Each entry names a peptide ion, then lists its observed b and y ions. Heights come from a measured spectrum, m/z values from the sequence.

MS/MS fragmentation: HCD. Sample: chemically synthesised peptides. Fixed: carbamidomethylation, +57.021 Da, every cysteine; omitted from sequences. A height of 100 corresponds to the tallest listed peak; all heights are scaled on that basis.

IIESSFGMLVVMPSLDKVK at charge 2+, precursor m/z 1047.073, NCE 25
(227.175 20) [b2],
(246.181 7) [y2],
(356.218 10) [b3],
(374.276 13) [y3],
(677.350 6) [b6],
(734.372 13) [b7],
(782.435 10) [y14++],
(786.472 87) [y7],
(825.952 6) [y15++],
(865.412 28) [b8],
(869.468 17) [y16++],
(917.512 68) [y8],
(933.989 29) [y17++],
(978.496 26) [b9],
(990.531 10) [y18++],
(1016.581 100) [y9],
(1077.565 30) [b10],
(1115.649 78) [y10],
(1176.633 20) [b11],
(1228.733 52) [y11],
(1307.674 12) [b12],
(1359.774 14) [y12],
(1416.795 59) [y13],
(1563.864 23) [y14],
(1650.896 12) [y15],
(1737.928 12) [y16],
(1866.970 10) [y17]

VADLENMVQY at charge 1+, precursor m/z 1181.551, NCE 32
(171.113 6) [b2],
(286.140 69) [b3],
(310.140 23) [y2],
(399.224 22) [b4],
(409.208 5) [y3],
(528.266 43) [b5],
(642.309 52) [b6],
(773.350 100) [b7],
(872.418 16) [b8]

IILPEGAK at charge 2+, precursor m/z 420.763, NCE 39
(147.113 18) [y1],
(218.150 8) [y2],
(227.175 31) [b2],
(251.137 5) [y5++],
(275.171 60) [y3],
(404.214 18) [y4],
(501.267 100) [y5],
(614.351 35) [y6],
(727.435 5) [y7]

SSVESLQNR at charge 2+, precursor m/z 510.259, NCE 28
(175.071 21) [b2],
(175.119 4) [y1],
(274.140 11) [b3],
(289.162 11) [y2],
(373.693 2) [y6++],
(403.182 9) [b4],
(417.220 26) [y3],
(423.227 18) [y7++],
(466.743 2) [y8++],
(490.214 2) [b5],
(530.305 22) [y4],
(617.337 92) [y5],
(746.379 100) [y6],
(845.448 23) [y7],
(932.480 1) [y8]

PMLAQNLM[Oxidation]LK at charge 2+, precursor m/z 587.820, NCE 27
(147.113 32) [y1],
(229.101 82) [b2],
(260.197 33) [y2],
(342.185 33) [b3],
(407.232 8) [y3],
(413.222 12) [b4],
(473.773 4) [y8++],
(520.316 4) [y4],
(539.293 19) [y9++],
(634.359 16) [y5],
(655.323 3) [b6],
(762.418 30) [y6],
(833.455 58) [y7],
(915.443 18) [b8],
(946.539 100) [y8],
(1028.527 8) [b9],
(1077.579 46) [y9]

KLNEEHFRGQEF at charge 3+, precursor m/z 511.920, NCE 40
(166.086 100) [y1],
(242.186 10) [b2],
(460.722 22) [y7++],
(556.286 24) [b9++],
(614.314 7) [b5],
(620.315 15) [b10++],
(636.310 39) [y5],
(646.786 15) [y10++],
(684.836 10) [b11++],
(703.328 10) [y11++],
(783.378 76) [y6],
(920.437 41) [y7],
(1049.480 20) [y8],
(1178.522 5) [y9]